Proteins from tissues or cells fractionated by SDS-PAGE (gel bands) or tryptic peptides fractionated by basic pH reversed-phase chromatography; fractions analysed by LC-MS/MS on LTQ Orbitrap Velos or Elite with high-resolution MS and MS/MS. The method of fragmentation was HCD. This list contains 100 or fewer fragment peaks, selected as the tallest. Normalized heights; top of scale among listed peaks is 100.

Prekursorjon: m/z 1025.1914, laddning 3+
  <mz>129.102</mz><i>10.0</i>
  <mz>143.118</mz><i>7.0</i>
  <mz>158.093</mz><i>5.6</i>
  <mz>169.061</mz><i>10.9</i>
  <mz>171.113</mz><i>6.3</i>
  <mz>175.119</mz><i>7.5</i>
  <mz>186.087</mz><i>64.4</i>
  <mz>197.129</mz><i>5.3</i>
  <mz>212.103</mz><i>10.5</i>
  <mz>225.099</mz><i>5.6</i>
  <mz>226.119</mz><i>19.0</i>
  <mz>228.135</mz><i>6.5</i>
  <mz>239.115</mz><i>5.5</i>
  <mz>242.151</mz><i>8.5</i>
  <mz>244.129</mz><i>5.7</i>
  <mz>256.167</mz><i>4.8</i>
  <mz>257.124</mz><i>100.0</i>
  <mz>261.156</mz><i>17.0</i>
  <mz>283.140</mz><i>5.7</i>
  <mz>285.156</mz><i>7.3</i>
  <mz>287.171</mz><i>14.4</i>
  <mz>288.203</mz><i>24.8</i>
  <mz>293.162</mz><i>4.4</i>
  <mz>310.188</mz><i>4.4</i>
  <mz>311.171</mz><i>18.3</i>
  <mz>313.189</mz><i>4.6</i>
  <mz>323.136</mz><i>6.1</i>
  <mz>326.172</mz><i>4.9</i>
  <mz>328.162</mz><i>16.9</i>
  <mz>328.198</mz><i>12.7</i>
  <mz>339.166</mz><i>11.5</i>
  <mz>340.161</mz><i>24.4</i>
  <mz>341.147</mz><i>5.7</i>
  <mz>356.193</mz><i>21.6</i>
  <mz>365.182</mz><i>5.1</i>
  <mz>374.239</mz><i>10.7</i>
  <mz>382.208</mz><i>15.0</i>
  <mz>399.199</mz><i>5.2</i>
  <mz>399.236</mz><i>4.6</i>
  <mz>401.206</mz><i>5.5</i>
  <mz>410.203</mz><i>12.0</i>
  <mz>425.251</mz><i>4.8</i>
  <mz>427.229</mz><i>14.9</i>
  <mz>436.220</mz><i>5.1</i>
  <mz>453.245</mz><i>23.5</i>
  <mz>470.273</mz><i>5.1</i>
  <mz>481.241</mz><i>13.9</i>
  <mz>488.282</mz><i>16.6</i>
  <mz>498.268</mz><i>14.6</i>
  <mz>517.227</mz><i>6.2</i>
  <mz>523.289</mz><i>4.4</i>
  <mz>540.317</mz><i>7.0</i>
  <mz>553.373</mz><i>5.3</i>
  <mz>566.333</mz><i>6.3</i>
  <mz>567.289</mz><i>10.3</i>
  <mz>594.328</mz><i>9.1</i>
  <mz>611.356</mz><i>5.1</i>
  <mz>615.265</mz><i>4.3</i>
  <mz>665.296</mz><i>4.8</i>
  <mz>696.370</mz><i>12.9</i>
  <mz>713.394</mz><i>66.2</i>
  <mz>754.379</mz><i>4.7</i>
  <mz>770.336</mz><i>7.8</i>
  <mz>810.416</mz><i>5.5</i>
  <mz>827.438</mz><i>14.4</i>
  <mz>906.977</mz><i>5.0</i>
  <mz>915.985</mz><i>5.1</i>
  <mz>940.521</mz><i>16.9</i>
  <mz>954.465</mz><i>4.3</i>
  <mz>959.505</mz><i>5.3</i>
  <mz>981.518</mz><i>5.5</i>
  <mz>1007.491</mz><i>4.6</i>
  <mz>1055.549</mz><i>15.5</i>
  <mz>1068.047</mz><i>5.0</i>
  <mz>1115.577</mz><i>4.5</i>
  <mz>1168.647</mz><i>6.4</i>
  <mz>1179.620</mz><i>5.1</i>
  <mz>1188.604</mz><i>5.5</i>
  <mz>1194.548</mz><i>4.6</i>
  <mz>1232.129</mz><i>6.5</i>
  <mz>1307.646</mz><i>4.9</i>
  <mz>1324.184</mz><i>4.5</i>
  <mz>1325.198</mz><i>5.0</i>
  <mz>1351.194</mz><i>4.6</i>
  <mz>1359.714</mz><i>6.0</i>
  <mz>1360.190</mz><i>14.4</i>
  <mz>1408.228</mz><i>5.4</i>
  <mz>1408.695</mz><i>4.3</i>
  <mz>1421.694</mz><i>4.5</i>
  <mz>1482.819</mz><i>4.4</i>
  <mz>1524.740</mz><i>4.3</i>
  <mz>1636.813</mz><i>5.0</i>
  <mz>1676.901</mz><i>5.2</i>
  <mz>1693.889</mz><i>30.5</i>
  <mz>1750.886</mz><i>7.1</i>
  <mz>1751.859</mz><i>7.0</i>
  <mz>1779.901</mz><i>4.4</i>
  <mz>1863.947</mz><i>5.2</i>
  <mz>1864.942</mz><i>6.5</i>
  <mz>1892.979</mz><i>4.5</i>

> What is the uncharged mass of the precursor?
3072.552 Da, calculated as (m/z − 1.00728) × 3.

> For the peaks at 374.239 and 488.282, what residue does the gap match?
The gap equals 114.043 and corresponds to asparagine (N), which has a residue mass of 114.043.

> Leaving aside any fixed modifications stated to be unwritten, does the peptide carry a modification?
Negative.

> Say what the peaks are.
{"y2": 261.156, "y3": 374.239, "y4": 488.282, "y6": 713.394, "y9": 1055.549, "y10": 1168.647, "y13": 1482.819, "y15": 1693.889, "y16(2+)": 915.985, "y17(2+)": 959.505, "y21(2+)": 1188.604, "y22(2+)": 1232.129, "y24(2+)": 1324.184, "y25(2+)": 1359.714, "b2": 186.087, "b3": 257.124, "b4": 356.193, "b5": 427.229, "b6": 498.268, "b7": 611.356, "b9": 827.438, "b10": 940.521, "y1-H2O": 129.102, "y2-NH3": 244.129, "y4-H2O": 470.273, "y6-NH3": 696.370, "y7-NH3": 810.416, "y15-NH3": 1676.901, "y16-H2O(2+)": 906.977, "y20-NH3(2+)": 1115.577, "y25-NH3(2+)": 1351.194, "b2-NH3": 169.061, "b3-H2O": 239.115, "b4-NH3": 339.166, "b5-NH3": 410.203, "b6-NH3": 481.241, "b7-NH3": 594.328, "a2": 158.093, "a4": 328.198, "a5": 399.236, "int AV-CO": 143.118, "int AV": 171.113, "int PN": 212.103, "int SH": 225.099, "int PQ": 226.119, "int NL": 228.135, "int AVA": 242.151, "int AAL": 256.167, "int NAV": 285.156, "int AVAA": 313.189, "int NPQ": 340.161, "int ALSE": 401.206, "int LNPQ": 453.245, "int PQNIN": 567.289}

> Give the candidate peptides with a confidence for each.
ANAVAALSEISESHPNSNLLDLNPQNINK (confidence 98%)

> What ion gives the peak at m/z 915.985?
The signal at m/z 915.985 corresponds to y16(2+), namely the last 16 residues (HPNSNLLDLNPQNINK), charge 2+.

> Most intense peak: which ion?
m/z 257.124, ion b3, the first 3 residues (ANA), charge 1+.

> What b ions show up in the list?
b2, b3, b4, b5, b6, b7, b9 and b10.

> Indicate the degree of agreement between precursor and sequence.
Since the calculated m/z is 1025.1898, the error works out to +1.5 ppm.